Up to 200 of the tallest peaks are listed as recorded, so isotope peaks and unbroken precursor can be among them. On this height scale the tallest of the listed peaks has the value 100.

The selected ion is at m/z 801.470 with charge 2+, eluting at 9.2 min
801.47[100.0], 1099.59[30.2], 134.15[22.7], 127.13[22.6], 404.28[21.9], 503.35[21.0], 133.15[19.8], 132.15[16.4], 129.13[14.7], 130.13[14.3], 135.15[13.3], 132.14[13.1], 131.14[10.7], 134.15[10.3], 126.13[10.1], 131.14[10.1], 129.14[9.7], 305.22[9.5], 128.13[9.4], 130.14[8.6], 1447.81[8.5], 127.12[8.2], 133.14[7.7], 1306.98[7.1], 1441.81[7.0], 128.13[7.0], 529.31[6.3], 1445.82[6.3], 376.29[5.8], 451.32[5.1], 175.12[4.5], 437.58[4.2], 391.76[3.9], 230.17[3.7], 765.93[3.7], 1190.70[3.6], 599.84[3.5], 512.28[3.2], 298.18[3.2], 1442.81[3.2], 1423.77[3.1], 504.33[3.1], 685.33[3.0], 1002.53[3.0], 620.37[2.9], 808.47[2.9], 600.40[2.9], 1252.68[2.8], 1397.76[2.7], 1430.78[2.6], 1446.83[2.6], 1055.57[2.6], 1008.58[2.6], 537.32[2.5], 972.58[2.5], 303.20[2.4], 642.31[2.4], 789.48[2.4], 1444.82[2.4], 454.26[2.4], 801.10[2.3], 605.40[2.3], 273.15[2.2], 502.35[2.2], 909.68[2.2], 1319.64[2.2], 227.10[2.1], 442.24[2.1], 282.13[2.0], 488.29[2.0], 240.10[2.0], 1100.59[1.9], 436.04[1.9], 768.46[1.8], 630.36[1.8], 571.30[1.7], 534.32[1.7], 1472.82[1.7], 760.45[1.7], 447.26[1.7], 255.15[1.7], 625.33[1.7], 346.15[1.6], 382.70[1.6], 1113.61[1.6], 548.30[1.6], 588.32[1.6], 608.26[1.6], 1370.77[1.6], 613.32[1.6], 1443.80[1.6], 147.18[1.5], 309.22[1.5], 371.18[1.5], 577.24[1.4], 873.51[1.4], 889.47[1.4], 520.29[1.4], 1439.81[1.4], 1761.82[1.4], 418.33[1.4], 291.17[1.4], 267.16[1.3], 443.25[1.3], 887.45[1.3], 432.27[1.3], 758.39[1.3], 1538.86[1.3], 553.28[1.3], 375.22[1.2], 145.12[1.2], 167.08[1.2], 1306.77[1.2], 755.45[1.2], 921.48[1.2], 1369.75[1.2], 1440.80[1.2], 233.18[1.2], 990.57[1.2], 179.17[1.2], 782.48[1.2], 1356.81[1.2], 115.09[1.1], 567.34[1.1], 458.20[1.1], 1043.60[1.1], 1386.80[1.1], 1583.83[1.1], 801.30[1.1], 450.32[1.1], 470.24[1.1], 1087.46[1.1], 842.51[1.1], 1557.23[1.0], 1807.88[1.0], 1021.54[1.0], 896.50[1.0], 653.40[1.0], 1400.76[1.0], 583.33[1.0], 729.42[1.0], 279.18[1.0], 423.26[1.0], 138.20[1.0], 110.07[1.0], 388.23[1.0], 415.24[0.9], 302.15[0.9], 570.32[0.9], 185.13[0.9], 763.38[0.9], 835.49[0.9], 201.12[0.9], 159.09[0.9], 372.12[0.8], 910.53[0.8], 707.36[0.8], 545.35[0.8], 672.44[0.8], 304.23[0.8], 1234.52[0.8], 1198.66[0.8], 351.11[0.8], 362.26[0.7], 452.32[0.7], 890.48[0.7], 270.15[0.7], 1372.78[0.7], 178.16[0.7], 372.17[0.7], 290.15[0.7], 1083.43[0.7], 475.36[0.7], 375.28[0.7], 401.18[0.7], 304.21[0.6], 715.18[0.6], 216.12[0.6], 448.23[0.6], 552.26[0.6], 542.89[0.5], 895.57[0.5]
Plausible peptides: {"[TMTpro]-VVPC[Carbamidomethyl]LVTPVTGR": "secure"}
Modified residues: a TMTpro tag on the N-terminus and carbamidomethylation on C4
Elemental formula: C65[13C]7H125N17[15N]2O19S
Bond coverage: 8 of 11
Protein: Filamin-B (FLNB, O75369)
Neutral mass: 1600.925 Da
Stretches of unproven order: P8-G11
Fragment assignments: 126.13 is tag reporter, 127.12 is tag reporter, 127.13 is tag reporter, 128.13 is tag reporter, 128.13 is tag reporter, 129.13 is tag reporter, 129.14 is tag reporter, 130.13 is tag reporter, 130.14 is tag reporter, 131.14 is tag reporter, 131.14 is tag reporter, 132.14 is tag reporter, 132.15 is tag reporter, 133.14 is tag reporter, 133.15 is tag reporter, 134.15 is tag reporter, 134.15 is tag reporter, 135.15 is tag reporter, 175.12 is y1, 298.18 is internal VTP, 371.18 is internal PC[Carbamidomethyl]L, 376.29 is a1, 404.28 is b1, 415.24 is y4-NH3, 470.24 is internal VPC[Carbamidomethyl]L, 475.36 is a2, 503.35 is b2, 512.28 is y5-NH3, 529.31 is y5, 599.84 is y11++, 600.40 is b3, 613.32 is y6-NH3, 630.36 is y6, 729.42 is y7, 760.45 is b4, 801.47 is prec++, 842.51 is y8, 873.51 is b5, 972.58 is b6, 1002.53 is y9, 1099.59 is y10, 1100.59 is y10 iso1, 1198.66 is y11

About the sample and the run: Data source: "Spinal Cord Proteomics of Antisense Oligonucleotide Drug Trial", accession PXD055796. Sample species: Homo sapiens. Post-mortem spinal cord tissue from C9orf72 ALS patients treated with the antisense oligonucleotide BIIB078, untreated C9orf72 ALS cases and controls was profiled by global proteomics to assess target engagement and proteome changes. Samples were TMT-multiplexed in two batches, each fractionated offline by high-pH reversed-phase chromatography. Sample conditions: run type: fraction series; material: spinal cord tissue; extract: high-pH reversed-phase peptide fraction; fraction: 25. Protease used: trypsin. Mass spectrometer: Orbitrap Astral. Fragmentation method: HCD.